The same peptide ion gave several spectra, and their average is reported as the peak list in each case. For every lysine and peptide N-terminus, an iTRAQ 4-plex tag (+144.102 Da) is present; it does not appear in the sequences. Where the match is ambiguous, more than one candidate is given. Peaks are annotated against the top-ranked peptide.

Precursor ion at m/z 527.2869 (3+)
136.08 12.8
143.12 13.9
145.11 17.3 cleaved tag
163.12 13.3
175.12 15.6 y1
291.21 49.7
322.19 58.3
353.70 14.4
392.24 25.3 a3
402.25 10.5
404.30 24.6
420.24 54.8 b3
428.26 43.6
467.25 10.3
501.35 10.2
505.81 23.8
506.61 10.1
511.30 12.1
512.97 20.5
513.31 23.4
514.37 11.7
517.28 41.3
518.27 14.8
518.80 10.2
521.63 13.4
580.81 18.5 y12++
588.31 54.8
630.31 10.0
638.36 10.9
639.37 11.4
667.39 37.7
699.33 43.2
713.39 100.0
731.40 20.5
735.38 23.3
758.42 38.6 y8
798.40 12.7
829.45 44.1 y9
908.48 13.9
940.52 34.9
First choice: FGAPPHAGGGIGLER - probable, 90%
Modifications: only the fixed ones; Molecular formula: C68[13C]3H110N21[15N]O19; Order not shown by the fragments: F1-A3, P4-H6, G8-E14

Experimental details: Sample organism: Plasmodium falciparum. Fragmentation: HCD.